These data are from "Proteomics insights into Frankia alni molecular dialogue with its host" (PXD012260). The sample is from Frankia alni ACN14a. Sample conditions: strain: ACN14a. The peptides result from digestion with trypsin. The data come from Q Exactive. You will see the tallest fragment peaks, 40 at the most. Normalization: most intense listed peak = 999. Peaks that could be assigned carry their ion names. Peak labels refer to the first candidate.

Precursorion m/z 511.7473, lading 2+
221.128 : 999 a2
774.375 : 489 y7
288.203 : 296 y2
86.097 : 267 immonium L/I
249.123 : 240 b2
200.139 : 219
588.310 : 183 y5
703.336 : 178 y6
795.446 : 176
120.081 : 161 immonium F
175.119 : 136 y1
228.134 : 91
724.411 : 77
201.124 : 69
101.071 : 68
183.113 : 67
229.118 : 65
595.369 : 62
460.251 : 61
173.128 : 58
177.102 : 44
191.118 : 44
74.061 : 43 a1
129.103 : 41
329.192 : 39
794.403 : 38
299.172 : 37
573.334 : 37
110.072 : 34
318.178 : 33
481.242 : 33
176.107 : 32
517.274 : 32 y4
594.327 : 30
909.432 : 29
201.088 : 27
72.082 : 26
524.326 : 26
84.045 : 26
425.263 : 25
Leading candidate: TFADANDLR 0.99
Monoisotopic mass: 1021.4829 Da; Backbone bonds with an ion: 6 of 8; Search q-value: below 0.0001; From protein: Acyl-CoA dehydrogenase (FRAAL3976, Q0RIP9); Position in protein: 63-71; Precursor neutral mass: 1021.480 Da; Order taken from the database: T1-F2, N6-D7
Another precursor seems to contribute: LDAELYGNK, 2+, precursor 511.76. Ions: b2 229.12, y3 318.18, y4 481.24, y5 594.33, y7 794.40, y8 909.43